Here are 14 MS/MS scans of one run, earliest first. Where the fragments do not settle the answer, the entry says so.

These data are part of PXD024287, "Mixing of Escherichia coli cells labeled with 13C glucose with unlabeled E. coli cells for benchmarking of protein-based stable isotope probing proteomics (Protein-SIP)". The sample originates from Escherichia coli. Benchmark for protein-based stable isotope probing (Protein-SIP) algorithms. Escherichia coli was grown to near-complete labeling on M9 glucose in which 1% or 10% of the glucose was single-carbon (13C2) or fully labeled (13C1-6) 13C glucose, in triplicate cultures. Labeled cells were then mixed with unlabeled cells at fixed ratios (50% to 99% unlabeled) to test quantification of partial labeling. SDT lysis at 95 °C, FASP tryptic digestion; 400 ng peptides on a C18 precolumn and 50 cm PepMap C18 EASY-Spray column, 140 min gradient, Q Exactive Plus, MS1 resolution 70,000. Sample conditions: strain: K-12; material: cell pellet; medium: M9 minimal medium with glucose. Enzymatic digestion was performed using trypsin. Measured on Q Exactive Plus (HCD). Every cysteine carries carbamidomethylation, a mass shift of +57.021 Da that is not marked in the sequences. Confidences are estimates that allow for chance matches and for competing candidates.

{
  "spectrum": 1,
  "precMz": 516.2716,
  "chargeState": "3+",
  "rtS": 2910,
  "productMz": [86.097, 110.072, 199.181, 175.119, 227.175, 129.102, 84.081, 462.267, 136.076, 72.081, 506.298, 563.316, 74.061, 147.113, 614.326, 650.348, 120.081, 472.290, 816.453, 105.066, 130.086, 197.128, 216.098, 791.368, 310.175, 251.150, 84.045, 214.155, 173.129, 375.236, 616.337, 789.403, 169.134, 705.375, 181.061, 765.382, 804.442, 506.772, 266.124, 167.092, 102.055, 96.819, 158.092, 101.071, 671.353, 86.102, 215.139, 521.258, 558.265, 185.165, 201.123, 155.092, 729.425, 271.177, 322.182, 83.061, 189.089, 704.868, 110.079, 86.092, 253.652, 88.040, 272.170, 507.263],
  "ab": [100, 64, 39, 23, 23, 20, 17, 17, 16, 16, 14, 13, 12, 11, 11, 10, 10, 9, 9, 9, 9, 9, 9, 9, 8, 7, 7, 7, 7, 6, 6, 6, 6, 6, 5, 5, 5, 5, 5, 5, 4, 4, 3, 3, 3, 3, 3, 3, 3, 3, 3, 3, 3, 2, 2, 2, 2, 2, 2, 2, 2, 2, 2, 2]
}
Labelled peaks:
147.11  y1
74.06  y1²⁺
310.18  y2
506.30  y4
253.65  y4²⁺
322.18  y5²⁺
791.37  b6
521.26  b8²⁺
129.10  y1-H2O
130.09  y1-NH3
169.13  internal PV-CO
197.13  internal PV
251.15  internal LH
72.08  immonium V
84.05  immonium Q-NH3
84.08  immonium K-NH3
86.10  immonium L/I
88.04  immonium D
101.07  immonium Q
110.07  immonium H
136.08  immonium Y
Best hit: LRDQYDLHPVYK
How sure: 90%
Molecular formula: C71H107N19O20
Monoisotopic mass: 1545.7940 Da
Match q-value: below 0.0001
Species: Escherichia coli

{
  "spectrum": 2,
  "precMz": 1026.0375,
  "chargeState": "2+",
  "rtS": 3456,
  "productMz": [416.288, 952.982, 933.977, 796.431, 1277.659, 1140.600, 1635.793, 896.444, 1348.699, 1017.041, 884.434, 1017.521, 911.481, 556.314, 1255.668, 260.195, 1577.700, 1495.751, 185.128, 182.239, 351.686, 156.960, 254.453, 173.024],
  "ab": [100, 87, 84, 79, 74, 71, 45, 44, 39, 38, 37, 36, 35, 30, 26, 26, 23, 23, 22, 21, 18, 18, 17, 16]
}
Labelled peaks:
260.20  y2
416.29  y4
796.43  y7
1140.60  y11
1277.66  y12
1348.70  y13
1495.75  y14
884.43  y18²⁺
933.98  y19²⁺
185.13  b2
556.31  b7
911.48  b10
1635.79  b17
896.44  b19²⁺
952.98  b20²⁺
1017.04  precursor-H2O²⁺
1017.52  precursor-NH3²⁺
Best hit: AIVGSGAFAHSSGIHQDGVLK
How sure: 99%
Molecular formula: C90H143N27O28
Monoisotopic mass: 2050.0596 Da
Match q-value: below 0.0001
Species: Escherichia coli

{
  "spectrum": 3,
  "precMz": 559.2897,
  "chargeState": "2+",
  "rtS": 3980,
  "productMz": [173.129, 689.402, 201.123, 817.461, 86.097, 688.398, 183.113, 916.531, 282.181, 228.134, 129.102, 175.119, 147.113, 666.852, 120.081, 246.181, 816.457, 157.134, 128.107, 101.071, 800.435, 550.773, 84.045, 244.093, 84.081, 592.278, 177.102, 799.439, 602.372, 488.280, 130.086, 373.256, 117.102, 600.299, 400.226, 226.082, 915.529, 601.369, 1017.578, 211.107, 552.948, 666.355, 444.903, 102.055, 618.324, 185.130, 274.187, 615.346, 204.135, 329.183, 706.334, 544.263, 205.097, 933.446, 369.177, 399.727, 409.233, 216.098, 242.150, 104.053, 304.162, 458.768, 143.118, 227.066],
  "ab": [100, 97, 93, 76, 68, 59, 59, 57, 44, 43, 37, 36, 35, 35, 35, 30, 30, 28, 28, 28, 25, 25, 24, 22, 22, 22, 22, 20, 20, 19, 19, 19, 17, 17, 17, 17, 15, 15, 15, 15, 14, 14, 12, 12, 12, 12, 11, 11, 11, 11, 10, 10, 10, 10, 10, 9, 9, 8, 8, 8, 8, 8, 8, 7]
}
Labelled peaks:
147.11  y1
933.45  y9
185.13  b2
129.10  y1-H2O
130.09  y1-NH3
615.35  y6-NH3
157.13  a2
550.77  precursor-NH3²⁺
84.08  immonium K-NH3
86.10  immonium L/I
Best hit: ALDDAIASVDK
How sure: 60%
Looks chimeric with: VTVQSLDVVR (2+, m/z 558.32): y1 175.12, b2 201.12, y2 274.19, y3 373.26, y4 488.28, y5 601.37, y6 688.40, y7 816.46, y8 915.53

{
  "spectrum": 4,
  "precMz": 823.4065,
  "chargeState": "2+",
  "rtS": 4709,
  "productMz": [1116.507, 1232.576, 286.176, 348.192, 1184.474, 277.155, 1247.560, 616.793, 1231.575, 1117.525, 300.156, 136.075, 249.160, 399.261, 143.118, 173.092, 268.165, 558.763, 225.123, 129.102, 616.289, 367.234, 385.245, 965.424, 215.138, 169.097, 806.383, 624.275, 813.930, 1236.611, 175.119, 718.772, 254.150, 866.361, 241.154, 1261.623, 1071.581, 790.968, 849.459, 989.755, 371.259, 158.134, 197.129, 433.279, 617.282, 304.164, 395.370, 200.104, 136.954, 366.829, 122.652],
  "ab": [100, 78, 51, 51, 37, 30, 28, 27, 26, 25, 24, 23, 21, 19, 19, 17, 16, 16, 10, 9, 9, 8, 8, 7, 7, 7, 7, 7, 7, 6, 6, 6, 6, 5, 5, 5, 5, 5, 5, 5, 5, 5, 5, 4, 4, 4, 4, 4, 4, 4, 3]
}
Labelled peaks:
175.12  y1
1116.51  y9
558.76  y9²⁺
1247.56  y10
624.28  y10²⁺
173.09  b2
286.18  b3
399.26  b4
268.17  b3-H2O
Best hit: TALIMPICNEDVNR
How sure: 90%
Molecular formula: C68H116N20O23S2
Monoisotopic mass: 1644.7964 Da
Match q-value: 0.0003
Species: Escherichia coli

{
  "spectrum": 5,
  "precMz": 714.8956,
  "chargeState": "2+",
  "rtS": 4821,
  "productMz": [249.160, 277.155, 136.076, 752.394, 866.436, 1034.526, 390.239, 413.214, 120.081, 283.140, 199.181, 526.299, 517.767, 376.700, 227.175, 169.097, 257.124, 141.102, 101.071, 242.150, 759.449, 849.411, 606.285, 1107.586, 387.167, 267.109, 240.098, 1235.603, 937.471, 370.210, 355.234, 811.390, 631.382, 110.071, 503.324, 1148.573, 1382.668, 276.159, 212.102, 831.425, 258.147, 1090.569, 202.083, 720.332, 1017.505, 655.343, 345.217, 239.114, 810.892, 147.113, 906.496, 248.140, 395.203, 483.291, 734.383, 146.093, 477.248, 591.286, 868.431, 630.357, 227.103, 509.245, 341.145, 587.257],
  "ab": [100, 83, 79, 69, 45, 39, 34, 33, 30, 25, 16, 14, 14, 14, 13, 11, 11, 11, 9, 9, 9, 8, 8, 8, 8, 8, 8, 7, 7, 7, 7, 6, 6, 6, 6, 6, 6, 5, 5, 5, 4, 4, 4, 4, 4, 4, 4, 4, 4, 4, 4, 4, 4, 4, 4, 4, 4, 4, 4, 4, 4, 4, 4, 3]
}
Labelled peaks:
147.11  y1
227.18  b2
258.15  y2-NH3
199.18  a2
101.07  immonium Q
Best hit: LLEQTLAWAQQK
How sure: 60%
Looks chimeric with: YLLLQQFSNPANPEIHEK (3+, m/z 714.37): b2 277.16, b3 390.24, y3 413.21, b4 503.32, y4 526.30, b5 631.38, y5 655.34, y6 752.39, y7 866.44, y8 937.47, y9 1034.53, b9 1107.59, y10 1148.57, y11 1235.60, y12 1382.67

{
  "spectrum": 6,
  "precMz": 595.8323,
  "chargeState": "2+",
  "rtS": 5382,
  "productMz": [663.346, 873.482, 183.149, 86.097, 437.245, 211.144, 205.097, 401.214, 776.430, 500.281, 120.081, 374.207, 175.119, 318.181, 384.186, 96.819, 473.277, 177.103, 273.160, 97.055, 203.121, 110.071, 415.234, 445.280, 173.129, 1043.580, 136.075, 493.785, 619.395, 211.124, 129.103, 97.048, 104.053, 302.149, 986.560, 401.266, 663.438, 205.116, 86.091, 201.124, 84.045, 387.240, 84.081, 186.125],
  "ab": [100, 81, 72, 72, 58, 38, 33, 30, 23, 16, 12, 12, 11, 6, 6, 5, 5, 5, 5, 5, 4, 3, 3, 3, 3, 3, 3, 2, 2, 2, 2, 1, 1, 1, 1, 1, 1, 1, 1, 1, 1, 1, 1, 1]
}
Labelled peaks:
175.12  y1
401.21  y3
500.28  y4
663.35  y5
776.43  y6
873.48  y7
437.25  y7²⁺
986.56  y8
493.79  y8²⁺
1043.58  y9
205.10  b2
318.18  b3
415.23  b4
384.19  y3-NH3
177.10  a2
387.24  a4
183.15  internal LP-CO
211.14  internal LP
374.21  internal PIY
473.28  internal PIYV
84.05  immonium E-H2O
86.10  immonium L/I
120.08  immonium F
136.08  immonium Y
Best hit: FGLPIYVPER
How sure: 99%
Molecular formula: C58H87N13O14
Monoisotopic mass: 1189.6495 Da
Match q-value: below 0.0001
Species: Escherichia coli

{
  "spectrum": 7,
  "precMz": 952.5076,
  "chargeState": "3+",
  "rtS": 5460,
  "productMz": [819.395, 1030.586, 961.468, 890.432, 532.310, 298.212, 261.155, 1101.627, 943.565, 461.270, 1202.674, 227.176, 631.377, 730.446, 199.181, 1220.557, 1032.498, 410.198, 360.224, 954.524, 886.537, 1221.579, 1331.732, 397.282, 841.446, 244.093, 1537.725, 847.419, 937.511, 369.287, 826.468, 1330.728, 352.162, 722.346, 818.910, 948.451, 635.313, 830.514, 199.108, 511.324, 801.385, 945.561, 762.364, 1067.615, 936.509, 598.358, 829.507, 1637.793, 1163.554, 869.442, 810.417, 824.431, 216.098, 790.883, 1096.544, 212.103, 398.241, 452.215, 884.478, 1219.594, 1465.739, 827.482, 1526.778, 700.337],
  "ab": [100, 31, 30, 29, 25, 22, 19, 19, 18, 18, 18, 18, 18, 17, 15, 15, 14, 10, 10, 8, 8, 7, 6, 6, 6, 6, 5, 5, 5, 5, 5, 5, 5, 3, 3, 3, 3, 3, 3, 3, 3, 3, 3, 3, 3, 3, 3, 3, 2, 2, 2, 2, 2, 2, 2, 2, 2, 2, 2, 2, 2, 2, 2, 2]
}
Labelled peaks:
261.16  y2
360.22  y3
461.27  y4
532.31  y5
631.38  y6
730.45  y7
829.51  y8
886.54  y9
943.57  y10
1030.59  y11
1101.63  y12
1202.67  y13
1330.73  y14
227.18  b2
298.21  b3
397.28  b4
511.32  b5
598.36  b6
826.47  b8
954.52  b10
1067.62  b11
936.51  b10-H2O
199.18  a2
369.29  a4
216.10  internal TN
244.09  internal NE
398.24  internal IAVN
1331.73  y14+i
Best hit: IIAVNSLDGALTNNEQTASGGVVVATVNK
How sure: 99%
Molecular formula: C121H207N35O44
Monoisotopic mass: 2854.5036 Da
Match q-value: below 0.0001
Species: Escherichia coli
Looks chimeric with: GNPTVEAEVHLEGGFVGMAAAPSGASTGSR (3+, m/z 952.79): y7 635.31, y8 722.35, y9 819.40, y10 890.43, y11 961.47, y13 1163.55, b15 1537.73

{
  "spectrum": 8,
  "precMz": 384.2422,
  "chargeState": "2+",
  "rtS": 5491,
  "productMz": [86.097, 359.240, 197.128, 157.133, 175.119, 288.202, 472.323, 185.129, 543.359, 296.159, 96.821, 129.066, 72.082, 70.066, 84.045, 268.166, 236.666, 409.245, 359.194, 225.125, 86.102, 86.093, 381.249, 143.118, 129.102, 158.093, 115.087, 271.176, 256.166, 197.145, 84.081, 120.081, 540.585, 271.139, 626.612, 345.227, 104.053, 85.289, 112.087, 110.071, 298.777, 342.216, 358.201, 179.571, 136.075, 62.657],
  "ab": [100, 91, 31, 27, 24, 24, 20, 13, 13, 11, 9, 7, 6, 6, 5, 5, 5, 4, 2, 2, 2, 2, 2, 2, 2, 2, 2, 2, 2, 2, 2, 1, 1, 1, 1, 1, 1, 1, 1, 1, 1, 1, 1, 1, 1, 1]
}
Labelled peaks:
175.12  y1
288.20  y2
359.24  y3
472.32  y4
236.67  y4²⁺
543.36  y5
225.13  b2
296.16  b3
409.25  b4
158.09  y1-NH3
271.18  y2-NH3
342.22  y3-NH3
84.05  a1
197.13  a2
268.17  a3
381.25  a4
157.13  internal IA-CO
185.13  internal IA
256.17  internal ALA
86.10  immonium L/I
112.09  immonium R-NH3
Best hit: [Gln->pyro-Glu]-QIALALR
How sure: 95%
Molecular formula: C35H62N10O9
Monoisotopic mass: 766.4701 Da
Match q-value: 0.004
Species: Escherichia coli

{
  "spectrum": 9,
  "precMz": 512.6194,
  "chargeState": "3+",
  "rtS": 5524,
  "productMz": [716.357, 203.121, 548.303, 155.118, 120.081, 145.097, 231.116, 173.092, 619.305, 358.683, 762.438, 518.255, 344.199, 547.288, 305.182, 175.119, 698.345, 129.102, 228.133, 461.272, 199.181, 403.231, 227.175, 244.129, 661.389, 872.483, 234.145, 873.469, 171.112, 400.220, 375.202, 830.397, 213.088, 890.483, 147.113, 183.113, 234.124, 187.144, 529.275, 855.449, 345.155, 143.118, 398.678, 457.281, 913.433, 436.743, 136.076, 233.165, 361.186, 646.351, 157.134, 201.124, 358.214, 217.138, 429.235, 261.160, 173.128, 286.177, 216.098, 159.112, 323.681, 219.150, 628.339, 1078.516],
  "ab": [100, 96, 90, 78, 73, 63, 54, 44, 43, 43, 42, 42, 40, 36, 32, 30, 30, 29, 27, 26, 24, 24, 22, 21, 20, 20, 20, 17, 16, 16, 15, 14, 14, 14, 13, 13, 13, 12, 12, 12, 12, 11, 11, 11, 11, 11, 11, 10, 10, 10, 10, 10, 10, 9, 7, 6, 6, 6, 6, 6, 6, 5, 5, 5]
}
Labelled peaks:
147.11  y1
234.15  y2
305.18  y3
461.27  y5
548.30  y6
661.39  y7
762.44  y8
173.09  b2
286.18  b3
400.22  b4
547.29  b5
646.35  b6
129.10  y1-H2O
872.48  y9-H2O
873.47  y9-NH3
436.74  y9-H2O²⁺
529.28  b5-H2O
145.10  a2
228.13  internal GVA
244.13  internal SGV
361.19  internal NFV
375.20  internal LNF
120.08  immonium F
Best hit: TALNFVQTLSGVASK
How sure: 99%
Molecular formula: C68H114N18O22
Monoisotopic mass: 1534.8355 Da
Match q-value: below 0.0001
Species: Escherichia coli
Looks chimeric with: VMLLFTNPTDVER (3+, m/z 512.27): y1 175.12, b2 231.12, b3 344.20, y3 403.23, b4 457.28, y4 518.26, y5 619.31, y6 716.36, y7 830.40, y9 1078.52

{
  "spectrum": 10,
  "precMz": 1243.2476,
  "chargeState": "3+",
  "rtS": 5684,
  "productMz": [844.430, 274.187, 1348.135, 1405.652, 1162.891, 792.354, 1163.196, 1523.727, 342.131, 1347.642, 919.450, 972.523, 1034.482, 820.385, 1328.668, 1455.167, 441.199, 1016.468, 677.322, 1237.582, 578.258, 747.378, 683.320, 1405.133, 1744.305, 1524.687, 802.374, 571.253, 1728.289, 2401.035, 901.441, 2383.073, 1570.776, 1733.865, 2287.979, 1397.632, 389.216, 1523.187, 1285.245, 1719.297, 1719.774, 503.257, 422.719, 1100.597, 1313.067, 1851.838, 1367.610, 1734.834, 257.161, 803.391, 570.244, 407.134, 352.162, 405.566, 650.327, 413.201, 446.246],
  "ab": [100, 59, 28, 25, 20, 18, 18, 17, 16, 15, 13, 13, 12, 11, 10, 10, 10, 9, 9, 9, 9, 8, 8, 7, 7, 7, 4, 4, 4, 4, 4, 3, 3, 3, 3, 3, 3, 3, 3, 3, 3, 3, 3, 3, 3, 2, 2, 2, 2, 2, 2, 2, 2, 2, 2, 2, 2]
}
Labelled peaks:
274.19  y2
389.22  y3
503.26  y4
650.33  y5
747.38  y6
844.43  y7
422.72  y7²⁺
972.52  y8
1100.60  y9
1328.67  y11
1570.78  y13
1733.87  y14
1347.64  y21²⁺
1405.13  y22²⁺
683.32  b6
820.39  b7
919.45  b8
1034.48  b9
257.16  y2-NH3
802.37  b7-H2O
901.44  b8-H2O
1016.47  b9-H2O
1719.30  b28-NH3²⁺
1237.58  precursor-NH3³⁺
342.13  internal PDE
352.16  internal HVD
441.20  internal PDEV
571.25  internal PPFND
578.26  internal PDEVH
677.32  internal PDEVHV
1348.14  y21²⁺+i
Best hit: EIPDEVHVDPYLCTYYYEINNQKPPFNDVR
How sure: 99%
Molecular formula: C169H243N41O53S
Monoisotopic mass: 3726.7301 Da
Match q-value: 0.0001
Species: Escherichia coli

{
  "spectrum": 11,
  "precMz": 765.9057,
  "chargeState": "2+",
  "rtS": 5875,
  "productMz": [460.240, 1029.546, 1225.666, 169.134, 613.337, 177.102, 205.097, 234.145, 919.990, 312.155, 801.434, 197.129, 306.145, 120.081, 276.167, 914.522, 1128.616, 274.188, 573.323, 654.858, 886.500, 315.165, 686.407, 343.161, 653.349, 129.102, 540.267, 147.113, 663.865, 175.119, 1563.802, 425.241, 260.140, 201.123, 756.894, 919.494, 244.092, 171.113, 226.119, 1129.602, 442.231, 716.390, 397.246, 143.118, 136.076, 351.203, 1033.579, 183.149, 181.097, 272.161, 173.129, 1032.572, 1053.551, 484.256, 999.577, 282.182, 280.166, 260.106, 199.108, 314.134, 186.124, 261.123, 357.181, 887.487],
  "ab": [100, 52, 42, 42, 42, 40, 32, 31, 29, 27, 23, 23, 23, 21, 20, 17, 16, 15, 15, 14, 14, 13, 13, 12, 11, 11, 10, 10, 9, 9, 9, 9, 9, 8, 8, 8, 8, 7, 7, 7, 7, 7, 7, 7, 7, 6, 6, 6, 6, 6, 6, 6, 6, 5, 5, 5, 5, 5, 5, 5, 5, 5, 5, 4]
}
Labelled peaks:
147.11  y1
234.15  y2
460.24  y4
573.32  y5
686.41  y6
801.43  y7
914.52  y8
1029.55  y9
1128.62  y10
1225.67  y11
613.34  y11²⁺
663.87  y12²⁺
205.10  b2
306.15  b3
129.10  y1-H2O
442.23  y4-H2O
654.86  y12-H2O²⁺
484.26  b5-H2O
177.10  a2
756.89  precursor-H2O²⁺
169.13  internal PV-CO
171.11  internal TP-CO
181.10  internal TP-H2O
197.13  internal PV
199.11  internal TP
312.16  internal PVD
314.13  internal PES
425.24  internal PVDI
540.27  internal PVDID
653.35  internal PVDIDL
120.08  immonium F
Best hit: GFTPVDIDLLPESK
How sure: 99%
Molecular formula: C70H111N15O23
Monoisotopic mass: 1529.7977 Da
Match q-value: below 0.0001
Species: Escherichia coli

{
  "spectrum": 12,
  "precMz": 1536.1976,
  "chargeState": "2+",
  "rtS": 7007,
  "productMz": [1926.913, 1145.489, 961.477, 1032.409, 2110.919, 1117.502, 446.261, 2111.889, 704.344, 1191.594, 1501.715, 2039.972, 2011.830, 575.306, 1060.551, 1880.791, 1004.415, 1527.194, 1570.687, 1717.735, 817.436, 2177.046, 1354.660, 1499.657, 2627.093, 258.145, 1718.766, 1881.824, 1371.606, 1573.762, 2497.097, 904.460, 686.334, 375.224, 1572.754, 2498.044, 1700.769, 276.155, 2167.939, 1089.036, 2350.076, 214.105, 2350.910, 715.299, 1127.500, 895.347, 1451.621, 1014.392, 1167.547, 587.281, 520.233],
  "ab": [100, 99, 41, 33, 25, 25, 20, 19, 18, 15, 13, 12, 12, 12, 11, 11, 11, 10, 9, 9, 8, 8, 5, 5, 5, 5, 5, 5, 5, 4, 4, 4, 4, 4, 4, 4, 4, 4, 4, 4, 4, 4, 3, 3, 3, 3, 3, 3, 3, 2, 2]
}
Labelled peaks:
276.16  y2
375.22  y3
446.26  y4
575.31  y5
704.34  y6
817.44  y7
904.46  y8
961.48  y9
1060.55  y10
1191.59  y11
1354.66  y12
1501.72  y13
1572.75  y14
1926.91  y17
2039.97  y18
2177.05  y19
1089.04  y19²⁺
895.35  b8
1032.41  b9
1145.49  b10
1371.61  b12
1499.66  b13
1570.69  b14
1717.74  b15
1880.79  b16
2011.83  b17
2110.92  b18
2167.94  b19
2497.10  b22
258.15  y2-H2O
686.33  y6-H2O
1014.39  b9-H2O
2350.08  b21-H2O
1004.42  a9
1117.50  a10
1527.19  precursor-H2O²⁺
1573.76  y14+i
Best hit: GIMEGEYDHLPEQAFYMVGSIEEAVEK
How sure: 99%
Molecular formula: C136H203N31O46S2
Monoisotopic mass: 3070.3940 Da
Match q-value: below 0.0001
Species: Escherichia coli

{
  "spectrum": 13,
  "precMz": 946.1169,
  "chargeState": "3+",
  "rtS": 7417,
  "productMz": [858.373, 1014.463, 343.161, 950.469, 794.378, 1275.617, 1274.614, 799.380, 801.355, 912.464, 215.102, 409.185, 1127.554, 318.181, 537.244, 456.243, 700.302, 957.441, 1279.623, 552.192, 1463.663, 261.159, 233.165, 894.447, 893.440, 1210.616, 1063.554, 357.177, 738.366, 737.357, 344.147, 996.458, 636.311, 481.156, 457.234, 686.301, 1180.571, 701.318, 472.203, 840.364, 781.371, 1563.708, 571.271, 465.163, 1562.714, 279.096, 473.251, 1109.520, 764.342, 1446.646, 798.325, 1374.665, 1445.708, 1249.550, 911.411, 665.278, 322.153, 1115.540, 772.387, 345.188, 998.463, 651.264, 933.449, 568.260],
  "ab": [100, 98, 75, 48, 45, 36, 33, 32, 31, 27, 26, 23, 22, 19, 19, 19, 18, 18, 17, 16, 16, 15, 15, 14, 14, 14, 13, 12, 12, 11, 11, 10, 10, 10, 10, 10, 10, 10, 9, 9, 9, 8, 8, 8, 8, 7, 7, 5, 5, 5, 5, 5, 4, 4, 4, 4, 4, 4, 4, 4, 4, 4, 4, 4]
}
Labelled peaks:
322.15  y2
409.19  y3
537.24  y4
700.30  y5
801.36  y6
858.37  y7
957.44  y8
1014.46  y9
1127.55  y10
1274.61  y11
215.10  b2
343.16  b3
456.24  b4
571.27  b5
686.30  b6
799.38  b7
912.46  b8
1562.71  b14
345.19  y3-CH4SO
636.31  y5-CH4SO
737.36  y6-CH4SO
794.38  y7-CH4SO
840.36  y7-H2O
893.44  y8-CH4SO
950.47  y9-CH4SO
996.46  y9-H2O
1063.55  y10-CH4SO
1210.62  y11-CH4SO
781.37  b7-H2O
894.45  b8-H2O
233.17  internal FL-CO
261.16  internal FL
279.10  internal DY
318.18  internal AVF
357.18  internal QLD
465.16  internal DYDA
472.20  internal QLDD
481.16  internal SDYD
1275.62  y11+i
1563.71  b14+i
Best hit: DVQLDDLLSDYDAVFLGVGTYQSM[Oxidation]R
How sure: 99%
Molecular formula: C124H190N30O44S
Monoisotopic mass: 2835.3273 Da
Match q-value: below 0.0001
Species: Escherichia coli

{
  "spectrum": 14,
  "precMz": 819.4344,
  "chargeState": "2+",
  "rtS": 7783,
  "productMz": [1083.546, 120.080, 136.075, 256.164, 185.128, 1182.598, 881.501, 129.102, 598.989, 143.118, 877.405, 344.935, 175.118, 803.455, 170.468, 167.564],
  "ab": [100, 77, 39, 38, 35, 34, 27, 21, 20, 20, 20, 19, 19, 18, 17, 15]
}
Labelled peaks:
175.12  y1
1083.55  y9
185.13  b2
256.16  b3
136.08  immonium Y
Best hit: ALAAEVSDSLYLVMR
How sure: 90%
Molecular formula: C72H120N18O23S
Monoisotopic mass: 1636.8494 Da
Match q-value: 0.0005
Species: Escherichia coli